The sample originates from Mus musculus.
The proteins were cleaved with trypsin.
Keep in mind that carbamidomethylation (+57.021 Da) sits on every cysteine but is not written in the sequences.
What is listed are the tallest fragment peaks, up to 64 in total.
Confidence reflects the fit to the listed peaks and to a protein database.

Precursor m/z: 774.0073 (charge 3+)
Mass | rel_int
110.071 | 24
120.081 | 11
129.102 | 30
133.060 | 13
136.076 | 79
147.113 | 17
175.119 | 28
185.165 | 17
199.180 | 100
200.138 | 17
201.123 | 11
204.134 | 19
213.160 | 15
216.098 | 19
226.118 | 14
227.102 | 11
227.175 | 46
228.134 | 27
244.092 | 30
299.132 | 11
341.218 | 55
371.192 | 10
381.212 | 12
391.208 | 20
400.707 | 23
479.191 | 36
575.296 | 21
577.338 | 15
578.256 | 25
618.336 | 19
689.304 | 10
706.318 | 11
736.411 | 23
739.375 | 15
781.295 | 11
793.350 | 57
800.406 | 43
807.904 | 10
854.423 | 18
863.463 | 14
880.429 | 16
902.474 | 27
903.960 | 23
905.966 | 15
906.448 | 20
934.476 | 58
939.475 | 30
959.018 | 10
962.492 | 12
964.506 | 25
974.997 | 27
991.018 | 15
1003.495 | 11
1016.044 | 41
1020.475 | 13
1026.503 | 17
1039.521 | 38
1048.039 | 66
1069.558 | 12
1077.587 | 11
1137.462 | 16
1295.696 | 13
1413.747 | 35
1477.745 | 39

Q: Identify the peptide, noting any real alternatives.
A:
1. TGGTYGEDLGADYNLSQVCDGK	99%

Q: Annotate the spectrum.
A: [(129.10, "y1-18"), (136.08, "imm. Y"), (147.11, "y1"), (204.13, "y2"), (216.10, "b3"), (244.09, "GAD internal"), (299.13, "b4-18"), (479.19, "y4"), (578.26, "y5"), (706.32, "y6"), (781.30, "b8"), (793.35, "y7"), (1020.48, "y9"), (1137.46, "b12")]
Likely co-fragmented peptide: IINLGPVHPGPLSPEPQPM[Oxidation]GVR (3+, m/z 774.42): y1 175.12, b2 227.18, b3 341.22, y5 575.30, y7 800.41, y9 1026.50, y14 1477.75